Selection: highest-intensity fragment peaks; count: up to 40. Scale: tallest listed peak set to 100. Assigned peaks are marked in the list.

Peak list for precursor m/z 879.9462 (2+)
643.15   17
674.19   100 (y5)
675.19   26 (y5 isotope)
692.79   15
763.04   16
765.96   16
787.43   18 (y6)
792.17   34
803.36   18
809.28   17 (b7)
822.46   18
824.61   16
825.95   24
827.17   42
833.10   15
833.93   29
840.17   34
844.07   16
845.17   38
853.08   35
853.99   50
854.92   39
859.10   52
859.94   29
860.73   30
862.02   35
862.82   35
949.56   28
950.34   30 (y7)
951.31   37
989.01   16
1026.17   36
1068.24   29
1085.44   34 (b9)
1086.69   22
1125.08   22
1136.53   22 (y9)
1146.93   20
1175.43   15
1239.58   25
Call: YVVNFSVYIPEC(cam)IR
ID confidence: fairly high, 90%
Modifications: carbamidomethylation on C12
Error: -1.8 ppm
Share of listed intensity explained: 21%
Cleavages seen: 4 of 13
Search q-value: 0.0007
Order taken from the database: Y1-F5, S6-V7, P10-R14

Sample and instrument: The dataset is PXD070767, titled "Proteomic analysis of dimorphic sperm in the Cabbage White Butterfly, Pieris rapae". Derived from Pieris rapae rapae. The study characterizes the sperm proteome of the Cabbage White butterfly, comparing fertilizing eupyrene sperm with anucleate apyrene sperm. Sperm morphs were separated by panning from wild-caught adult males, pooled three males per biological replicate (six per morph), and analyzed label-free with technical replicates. Experimental condition: health: wild-caught adult male. Digestion: trypsin. How were the spectra acquired? On Orbitrap Fusion Lumos, using CID. Fragment masses are of low resolution, good to about 0.5 m/z.